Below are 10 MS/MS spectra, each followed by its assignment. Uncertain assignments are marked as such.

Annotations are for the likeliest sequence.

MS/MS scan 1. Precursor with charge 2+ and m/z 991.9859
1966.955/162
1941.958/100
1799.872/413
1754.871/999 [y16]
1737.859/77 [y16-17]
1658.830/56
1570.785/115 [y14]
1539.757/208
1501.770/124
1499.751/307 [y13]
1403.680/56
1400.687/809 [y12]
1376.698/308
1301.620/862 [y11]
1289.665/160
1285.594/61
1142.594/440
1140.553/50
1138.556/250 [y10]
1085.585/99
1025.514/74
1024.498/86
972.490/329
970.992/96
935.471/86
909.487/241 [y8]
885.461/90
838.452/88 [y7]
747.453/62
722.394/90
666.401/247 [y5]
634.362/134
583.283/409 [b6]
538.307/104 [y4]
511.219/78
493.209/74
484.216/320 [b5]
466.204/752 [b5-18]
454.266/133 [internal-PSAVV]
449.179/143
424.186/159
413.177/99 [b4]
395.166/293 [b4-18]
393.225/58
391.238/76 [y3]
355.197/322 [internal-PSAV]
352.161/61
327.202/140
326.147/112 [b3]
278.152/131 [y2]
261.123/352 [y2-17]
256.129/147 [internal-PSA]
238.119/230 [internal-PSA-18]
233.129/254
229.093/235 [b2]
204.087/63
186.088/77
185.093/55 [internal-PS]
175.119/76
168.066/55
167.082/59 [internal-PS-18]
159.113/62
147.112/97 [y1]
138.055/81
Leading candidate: [Carbamyl]-ANPSAVVYNDAGDKFLMK
Probability: 90%

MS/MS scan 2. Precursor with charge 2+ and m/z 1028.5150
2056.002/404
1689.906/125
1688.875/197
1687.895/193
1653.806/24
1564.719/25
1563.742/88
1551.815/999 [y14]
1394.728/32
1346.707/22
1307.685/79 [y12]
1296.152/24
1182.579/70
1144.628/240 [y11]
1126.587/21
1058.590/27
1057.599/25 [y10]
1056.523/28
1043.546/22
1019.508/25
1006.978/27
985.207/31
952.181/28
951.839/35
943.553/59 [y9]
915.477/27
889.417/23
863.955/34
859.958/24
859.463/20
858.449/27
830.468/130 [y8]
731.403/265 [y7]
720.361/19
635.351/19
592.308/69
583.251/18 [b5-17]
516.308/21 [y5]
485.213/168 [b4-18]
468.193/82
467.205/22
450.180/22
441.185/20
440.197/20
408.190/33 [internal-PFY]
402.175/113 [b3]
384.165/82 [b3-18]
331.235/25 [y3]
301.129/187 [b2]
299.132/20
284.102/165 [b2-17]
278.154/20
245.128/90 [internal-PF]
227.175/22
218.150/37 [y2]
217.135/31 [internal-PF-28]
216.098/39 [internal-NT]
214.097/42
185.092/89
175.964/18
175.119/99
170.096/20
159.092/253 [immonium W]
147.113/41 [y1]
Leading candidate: WNTTPFYSNLVTNNALAK selected as M+2
Probability: 90%

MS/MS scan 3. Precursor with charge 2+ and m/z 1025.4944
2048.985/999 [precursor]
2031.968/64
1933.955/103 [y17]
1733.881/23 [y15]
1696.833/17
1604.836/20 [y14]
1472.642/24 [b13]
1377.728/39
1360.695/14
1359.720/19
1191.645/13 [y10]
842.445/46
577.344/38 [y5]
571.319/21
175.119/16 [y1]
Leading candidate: DAEENLGETEIRDALFAR selected as M+1
Probability: 90%

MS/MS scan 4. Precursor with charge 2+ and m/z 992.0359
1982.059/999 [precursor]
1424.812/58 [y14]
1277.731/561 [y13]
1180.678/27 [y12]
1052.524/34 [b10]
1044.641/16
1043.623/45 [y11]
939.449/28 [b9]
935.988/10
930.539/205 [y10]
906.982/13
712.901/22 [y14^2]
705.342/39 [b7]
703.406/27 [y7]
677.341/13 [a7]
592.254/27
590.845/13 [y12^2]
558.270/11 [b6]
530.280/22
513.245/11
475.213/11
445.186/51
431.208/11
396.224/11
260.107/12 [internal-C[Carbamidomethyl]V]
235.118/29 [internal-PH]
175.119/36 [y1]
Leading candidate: IGGAC[Carbamidomethyl]VFPHIGGIAGSVITR selected as M+1
Probability: 90%

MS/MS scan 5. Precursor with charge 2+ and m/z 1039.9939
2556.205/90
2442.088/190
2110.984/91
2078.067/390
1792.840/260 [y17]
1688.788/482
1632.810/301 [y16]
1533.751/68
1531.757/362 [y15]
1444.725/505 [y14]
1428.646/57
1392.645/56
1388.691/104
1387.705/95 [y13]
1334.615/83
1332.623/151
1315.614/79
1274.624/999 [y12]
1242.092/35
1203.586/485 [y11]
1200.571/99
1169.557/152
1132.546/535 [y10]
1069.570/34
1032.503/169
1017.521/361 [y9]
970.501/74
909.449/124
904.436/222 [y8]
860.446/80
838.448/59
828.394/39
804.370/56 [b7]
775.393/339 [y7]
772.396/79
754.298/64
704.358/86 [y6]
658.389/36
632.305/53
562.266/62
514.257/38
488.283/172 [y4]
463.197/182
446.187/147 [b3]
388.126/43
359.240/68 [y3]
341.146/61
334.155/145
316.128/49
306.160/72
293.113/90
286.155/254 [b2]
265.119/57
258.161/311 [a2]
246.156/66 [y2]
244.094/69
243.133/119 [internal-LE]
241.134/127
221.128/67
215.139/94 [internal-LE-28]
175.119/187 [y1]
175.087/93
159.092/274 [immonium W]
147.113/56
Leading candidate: WVC[Carbamidomethyl]TSGLAADLEATDEIAR selected as M+1
Probability: 99%

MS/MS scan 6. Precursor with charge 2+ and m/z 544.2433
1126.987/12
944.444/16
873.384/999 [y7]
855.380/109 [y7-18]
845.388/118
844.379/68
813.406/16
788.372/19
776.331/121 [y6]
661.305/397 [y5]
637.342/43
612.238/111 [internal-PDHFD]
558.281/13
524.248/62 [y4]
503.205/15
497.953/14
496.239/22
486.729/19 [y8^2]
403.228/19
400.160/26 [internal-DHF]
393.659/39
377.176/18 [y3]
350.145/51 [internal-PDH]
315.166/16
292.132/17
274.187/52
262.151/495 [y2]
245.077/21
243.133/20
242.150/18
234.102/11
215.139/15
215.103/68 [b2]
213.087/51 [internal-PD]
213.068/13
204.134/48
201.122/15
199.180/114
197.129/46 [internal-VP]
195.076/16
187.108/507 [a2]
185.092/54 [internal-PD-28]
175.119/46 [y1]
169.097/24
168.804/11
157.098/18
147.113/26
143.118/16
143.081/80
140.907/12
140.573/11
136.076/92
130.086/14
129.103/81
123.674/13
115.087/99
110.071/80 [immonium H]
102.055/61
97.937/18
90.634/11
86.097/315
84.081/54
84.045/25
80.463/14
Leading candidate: DVPDHFDSR
Probability: 99%

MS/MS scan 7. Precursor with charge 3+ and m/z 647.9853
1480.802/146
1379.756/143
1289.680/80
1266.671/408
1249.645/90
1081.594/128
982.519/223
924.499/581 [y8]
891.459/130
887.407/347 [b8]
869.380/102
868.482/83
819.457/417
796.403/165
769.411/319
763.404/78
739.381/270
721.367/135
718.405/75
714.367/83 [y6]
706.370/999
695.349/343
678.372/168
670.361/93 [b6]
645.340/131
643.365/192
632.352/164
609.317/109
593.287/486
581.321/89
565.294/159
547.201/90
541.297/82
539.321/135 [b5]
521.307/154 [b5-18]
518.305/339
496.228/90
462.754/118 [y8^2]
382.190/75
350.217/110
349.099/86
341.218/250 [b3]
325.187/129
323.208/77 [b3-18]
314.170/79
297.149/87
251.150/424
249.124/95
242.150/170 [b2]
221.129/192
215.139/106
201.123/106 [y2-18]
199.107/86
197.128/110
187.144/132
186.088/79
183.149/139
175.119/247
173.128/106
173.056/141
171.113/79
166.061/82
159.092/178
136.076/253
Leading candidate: QLVPTMC[Carbamidomethyl]GMPLNMHLIS
Probability: 90%

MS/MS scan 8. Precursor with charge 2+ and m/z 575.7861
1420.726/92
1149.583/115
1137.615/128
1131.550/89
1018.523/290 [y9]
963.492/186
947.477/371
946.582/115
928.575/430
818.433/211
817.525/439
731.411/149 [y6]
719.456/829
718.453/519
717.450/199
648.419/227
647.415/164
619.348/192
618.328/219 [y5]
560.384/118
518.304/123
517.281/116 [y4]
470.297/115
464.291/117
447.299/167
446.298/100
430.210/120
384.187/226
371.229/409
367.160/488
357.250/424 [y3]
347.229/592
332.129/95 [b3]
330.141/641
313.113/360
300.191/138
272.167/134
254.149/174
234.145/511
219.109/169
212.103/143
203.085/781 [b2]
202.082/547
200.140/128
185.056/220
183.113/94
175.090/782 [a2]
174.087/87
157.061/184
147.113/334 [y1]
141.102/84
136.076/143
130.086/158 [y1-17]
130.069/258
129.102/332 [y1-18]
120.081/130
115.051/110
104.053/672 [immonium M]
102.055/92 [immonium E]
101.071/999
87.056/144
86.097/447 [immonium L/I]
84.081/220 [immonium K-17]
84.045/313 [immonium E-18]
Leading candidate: MAESLTC[Carbamidomethyl]PLK selected as M+1
Probability: 99%

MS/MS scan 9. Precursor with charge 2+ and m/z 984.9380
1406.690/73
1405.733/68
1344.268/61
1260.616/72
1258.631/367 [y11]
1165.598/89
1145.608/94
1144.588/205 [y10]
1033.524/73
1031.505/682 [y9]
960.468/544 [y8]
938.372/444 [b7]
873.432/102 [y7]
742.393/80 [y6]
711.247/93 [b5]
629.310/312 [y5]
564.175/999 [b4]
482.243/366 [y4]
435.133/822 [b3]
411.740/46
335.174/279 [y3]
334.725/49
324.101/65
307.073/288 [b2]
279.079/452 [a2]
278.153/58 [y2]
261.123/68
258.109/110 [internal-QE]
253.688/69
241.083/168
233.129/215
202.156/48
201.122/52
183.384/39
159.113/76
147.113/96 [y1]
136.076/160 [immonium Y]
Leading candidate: C[Pyro-carbamidomethyl]YQEFNLASMLFFGMK
Probability: 75%

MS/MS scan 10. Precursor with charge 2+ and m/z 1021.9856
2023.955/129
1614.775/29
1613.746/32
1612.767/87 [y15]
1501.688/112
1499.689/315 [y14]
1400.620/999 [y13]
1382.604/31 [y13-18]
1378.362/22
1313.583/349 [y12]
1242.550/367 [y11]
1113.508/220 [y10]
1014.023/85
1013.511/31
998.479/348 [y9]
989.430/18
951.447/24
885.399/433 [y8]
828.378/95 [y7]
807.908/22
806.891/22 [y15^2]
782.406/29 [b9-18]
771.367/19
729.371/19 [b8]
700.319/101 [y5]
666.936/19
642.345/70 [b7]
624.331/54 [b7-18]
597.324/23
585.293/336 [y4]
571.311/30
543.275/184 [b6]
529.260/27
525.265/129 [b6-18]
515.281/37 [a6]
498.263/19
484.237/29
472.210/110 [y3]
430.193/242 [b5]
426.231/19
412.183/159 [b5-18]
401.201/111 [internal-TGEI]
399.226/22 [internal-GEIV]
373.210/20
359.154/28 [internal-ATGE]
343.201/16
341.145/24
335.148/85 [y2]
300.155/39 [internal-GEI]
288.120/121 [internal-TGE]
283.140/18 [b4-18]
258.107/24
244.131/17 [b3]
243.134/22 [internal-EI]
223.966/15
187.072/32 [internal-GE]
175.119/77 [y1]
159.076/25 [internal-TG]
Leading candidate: AATGEIVSAEDLGGADLHC[Carbamidomethyl]R selected as M+1
Probability: 99%

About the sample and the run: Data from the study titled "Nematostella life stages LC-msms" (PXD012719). The sample was taken from Nematostella vectensis. The peptides come from proteins digested with trypsin. MS instrument: Q Exactive. Fragments with a clear isotope pattern were recalculated as singly charged ions.